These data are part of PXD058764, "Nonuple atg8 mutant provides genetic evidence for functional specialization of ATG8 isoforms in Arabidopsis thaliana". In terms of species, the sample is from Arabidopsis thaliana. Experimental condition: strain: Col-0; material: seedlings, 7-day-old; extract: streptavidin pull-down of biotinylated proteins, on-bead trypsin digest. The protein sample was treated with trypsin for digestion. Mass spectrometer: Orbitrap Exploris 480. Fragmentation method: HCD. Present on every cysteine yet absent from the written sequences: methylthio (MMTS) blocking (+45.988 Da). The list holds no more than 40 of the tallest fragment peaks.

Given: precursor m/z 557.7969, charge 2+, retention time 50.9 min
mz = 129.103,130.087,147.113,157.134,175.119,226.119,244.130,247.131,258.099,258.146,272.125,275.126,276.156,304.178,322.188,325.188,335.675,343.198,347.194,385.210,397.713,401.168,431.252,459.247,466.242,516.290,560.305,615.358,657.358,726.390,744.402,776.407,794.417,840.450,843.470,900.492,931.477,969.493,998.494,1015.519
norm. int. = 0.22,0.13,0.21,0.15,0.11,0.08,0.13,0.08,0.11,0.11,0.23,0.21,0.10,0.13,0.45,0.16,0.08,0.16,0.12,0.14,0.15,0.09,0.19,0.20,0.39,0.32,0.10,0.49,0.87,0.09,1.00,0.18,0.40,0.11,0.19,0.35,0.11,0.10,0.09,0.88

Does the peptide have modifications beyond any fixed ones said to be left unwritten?
Yes, specifically deamidation on N2.

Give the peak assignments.
175.119,y1
516.290,y4
615.358,y5
744.402,y6
843.470,y7
900.492,y8
1015.519,y9
272.125,b3
726.390,y6-H2O
998.494,y9-NH3
244.130,a3
385.210,internal GVEV
401.168,internal N[+0.9840]GVE

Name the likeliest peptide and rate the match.
VN[+0.9840]GVEVNNLR - 99%

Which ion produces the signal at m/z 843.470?
The peak at m/z 843.470 comes from y7, that is, the last 7 residues (VEVNNLR), charge 1+.

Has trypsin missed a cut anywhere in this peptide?
No missed cleavages.

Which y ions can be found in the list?
y1, y4, y5, y6, y7, y8 and y9.